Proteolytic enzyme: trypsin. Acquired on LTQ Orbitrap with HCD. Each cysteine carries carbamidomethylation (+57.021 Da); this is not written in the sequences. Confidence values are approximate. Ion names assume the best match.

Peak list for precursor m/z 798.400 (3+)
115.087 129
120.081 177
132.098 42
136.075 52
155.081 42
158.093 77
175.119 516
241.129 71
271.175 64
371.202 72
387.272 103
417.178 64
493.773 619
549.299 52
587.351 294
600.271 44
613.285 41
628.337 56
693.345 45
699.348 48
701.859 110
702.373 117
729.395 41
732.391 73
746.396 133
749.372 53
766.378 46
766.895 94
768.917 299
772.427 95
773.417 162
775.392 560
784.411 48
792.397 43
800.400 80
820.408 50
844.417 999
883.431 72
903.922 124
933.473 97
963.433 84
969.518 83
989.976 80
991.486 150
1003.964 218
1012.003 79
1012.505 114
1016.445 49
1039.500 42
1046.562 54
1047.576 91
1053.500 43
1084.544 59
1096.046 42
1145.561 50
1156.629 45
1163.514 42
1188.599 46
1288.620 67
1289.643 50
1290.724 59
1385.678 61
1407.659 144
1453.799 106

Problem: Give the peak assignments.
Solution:
120.081,imm F
155.081,int PG
158.093,y1-NH3
175.119,y1
271.175,y2-NH3
371.202,b3
387.272,y3
417.178,int DFPG
493.773,y9 2+
587.351,y5
628.337,b6
693.345,y13-NH3 2+
701.859,y13 2+
702.373,y6
729.395,b7
773.417,y7
775.392,y14 2+
792.397,parent-H2O 3+
844.417,b8
883.431,y16 2+
903.922,b17 2+
969.518,y9-NH3
991.486,b9
1003.964,b19 2+
1012.003,y19 2+
1012.505,y19 2+ isotope
1053.500,b20 2+
1084.544,y10-NH3
1145.561,b11
1288.620,y12-NH3
1385.678,y13-NH3
1407.659,b13

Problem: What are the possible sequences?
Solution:
1. (+42.01)-ATRGTVTDFPGFDGRADAEVLR [99%]

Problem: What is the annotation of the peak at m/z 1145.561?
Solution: It is b11 at m/z 1145.561: the first 11 residues (ATRGTVTDFPG), charge 1+.

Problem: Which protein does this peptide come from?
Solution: Annexin A5 (Anxa5, P48036), residues 2 to 23.